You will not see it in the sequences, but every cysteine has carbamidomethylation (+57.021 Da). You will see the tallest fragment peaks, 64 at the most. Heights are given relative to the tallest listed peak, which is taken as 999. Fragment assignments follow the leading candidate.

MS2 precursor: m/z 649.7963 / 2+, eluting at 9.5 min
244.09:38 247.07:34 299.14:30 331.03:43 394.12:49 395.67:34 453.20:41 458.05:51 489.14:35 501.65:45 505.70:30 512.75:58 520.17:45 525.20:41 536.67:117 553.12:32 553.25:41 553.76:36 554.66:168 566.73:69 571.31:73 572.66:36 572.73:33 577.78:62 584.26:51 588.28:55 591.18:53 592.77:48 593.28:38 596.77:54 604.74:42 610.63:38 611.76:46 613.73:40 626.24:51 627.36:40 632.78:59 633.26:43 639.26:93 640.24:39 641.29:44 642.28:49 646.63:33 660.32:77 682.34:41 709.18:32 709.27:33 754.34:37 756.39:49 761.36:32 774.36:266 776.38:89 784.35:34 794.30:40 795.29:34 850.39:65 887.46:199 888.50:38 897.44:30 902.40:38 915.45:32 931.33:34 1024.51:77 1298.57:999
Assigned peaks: b3-H2O = 394.12, y8++ = 512.75, y9-NH3++ = 584.26, y9++ = 592.77, b5 = 639.26, precursor-NH3++ = 641.29, y5 = 660.32, y6 = 774.36, y7 = 887.46, y8 = 1024.51, precursor = 1298.57
Possible sequences:
1. NCHLNENIER, confident, 99%
Bond coverage: 5 of 9
Protein: Isopentenyl-diphosphate Delta-isomerase 1 (IDI1, Q1LZ95)
Observed mass: 1297.578 Da
Order not fixed by the main ion series: E6-R10

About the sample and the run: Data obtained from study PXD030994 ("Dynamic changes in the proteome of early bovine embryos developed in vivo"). The sample was sourced from Bos taurus. Experimental condition: strain: Holstein (donor dams); material: pooled embryos; setting: developed in vivo; time: blastocyst. The enzyme used for digestion was trypsin. Source instrument: timsTOF Pro.